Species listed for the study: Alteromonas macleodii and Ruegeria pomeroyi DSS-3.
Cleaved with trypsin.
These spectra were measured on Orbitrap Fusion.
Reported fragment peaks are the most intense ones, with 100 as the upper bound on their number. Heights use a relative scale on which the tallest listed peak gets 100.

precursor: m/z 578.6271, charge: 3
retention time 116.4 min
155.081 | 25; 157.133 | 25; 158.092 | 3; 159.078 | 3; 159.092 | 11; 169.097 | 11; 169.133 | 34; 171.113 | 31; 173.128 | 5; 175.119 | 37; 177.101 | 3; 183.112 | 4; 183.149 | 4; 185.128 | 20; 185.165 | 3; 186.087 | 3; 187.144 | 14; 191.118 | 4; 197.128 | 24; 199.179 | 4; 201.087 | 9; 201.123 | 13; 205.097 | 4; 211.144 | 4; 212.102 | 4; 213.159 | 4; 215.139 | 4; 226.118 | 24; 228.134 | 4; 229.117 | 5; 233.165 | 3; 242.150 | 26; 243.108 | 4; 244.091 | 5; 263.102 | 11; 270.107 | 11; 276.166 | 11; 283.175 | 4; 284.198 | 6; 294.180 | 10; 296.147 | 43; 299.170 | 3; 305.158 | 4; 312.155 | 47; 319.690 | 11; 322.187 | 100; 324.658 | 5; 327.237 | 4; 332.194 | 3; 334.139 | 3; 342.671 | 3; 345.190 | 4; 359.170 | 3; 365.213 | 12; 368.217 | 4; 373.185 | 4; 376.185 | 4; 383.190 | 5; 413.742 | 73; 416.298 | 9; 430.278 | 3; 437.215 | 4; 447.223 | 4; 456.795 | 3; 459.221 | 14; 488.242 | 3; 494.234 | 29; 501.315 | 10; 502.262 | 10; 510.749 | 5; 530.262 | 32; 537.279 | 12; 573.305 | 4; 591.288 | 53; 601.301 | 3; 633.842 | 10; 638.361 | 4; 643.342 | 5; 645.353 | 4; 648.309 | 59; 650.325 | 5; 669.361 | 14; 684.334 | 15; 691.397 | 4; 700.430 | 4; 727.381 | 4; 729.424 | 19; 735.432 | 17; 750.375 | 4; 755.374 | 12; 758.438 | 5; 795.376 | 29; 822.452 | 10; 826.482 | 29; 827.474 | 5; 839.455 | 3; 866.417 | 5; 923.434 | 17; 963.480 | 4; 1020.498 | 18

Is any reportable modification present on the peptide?
No modifications to list.

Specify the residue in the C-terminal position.
R = arginine.

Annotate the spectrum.
y1+ +R = 175.119 | y2+ +F = 322.187 | y3+ +D = 437.215 | y4+ +G = 494.234 | y5+ +P = 591.288 | y5++ = 296.147 | y6+ +G = 648.309 | y6++ = 324.658 | y7+ +F = 795.376 | y8+ +A = 866.417 | y9+ +G = 923.434 | y10++ +P = 510.749 | b2+ +LA = 185.128 | b6+ = 643.342 | y1-NH3+ = 158.092 | y2-NH3+ = 305.158 | a2+ = 157.133 | GPG internal = 212.102 | APG internal = 226.118 | PGD internal = 270.107 | PVD internal = 312.155 | DFA internal = 334.139 | FGPG internal = 359.170 | FAPG internal = 373.185 | APVD internal = 383.190 | PVDF internal = 459.221 | PVDFA internal = 530.262

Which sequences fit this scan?
LAPVDFAPGAFGPGDFR
Posterior probability: 0.99

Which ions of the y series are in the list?
y1, y2, y3, y4, y5, y6, y7, y8, y9 and y10.

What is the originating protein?
Sarcosine oxidase, gamma subunit family (SPO2344, Q5LQY8, Ruegeria pomeroyi), residues 124 to 140.

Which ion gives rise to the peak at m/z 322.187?
The annotation at m/z 322.187 is y2+, which stands for the last 2 residues (FR), charge 1+.